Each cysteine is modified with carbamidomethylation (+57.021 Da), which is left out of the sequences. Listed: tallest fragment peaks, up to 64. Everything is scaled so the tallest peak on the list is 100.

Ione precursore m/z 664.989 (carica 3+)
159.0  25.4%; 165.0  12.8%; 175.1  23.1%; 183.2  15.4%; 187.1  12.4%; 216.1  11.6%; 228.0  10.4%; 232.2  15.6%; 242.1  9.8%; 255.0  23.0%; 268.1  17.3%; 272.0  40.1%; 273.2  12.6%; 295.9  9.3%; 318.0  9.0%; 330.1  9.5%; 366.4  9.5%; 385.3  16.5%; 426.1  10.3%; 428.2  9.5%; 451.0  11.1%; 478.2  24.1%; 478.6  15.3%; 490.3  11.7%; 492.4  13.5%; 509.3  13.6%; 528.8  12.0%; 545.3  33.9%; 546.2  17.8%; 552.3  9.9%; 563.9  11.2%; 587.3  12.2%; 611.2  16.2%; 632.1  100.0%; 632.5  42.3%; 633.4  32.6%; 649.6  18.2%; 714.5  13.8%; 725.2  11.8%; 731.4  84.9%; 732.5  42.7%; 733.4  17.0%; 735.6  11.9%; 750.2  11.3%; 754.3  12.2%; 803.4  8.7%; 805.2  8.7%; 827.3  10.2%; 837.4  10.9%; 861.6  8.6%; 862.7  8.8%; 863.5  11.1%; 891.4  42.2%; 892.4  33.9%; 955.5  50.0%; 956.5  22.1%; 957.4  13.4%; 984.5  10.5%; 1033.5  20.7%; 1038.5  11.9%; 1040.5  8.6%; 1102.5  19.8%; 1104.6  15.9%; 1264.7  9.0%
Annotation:
632.1  b10 2+ or y5
731.4  y6
955.5  b8
732.5  y6 isotope
891.4  y7
272.0  y2
545.3  y4
478.2  b8 2+
175.1  y1
956.5  b8 isotope
1102.5  b9
268.1  b2
385.3  y3
509.3  b4
1038.5  y8
863.5  y14 2+
366.4  y6 2+
861.6  b14 2+
Matches: {"(+26)-LKQIEDSDFCVSCIPR": 0.75}
Precursor neutral mass: 1991.945 Da

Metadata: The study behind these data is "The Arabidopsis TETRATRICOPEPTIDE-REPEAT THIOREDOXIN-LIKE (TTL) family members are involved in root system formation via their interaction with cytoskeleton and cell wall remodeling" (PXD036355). The origin of the sample is Arabidopsis thaliana. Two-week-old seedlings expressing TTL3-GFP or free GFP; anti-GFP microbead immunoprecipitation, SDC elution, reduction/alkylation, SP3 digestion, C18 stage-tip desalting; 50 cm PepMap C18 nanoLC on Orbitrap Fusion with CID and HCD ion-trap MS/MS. Conditions of this sample: material: seedlings (2-week-old); extract: anti-GFP immunoprecipitate. The proteins had been digested by trypsin. Instrument: Orbitrap Fusion. Fragment tolerance: 0.5 m/z.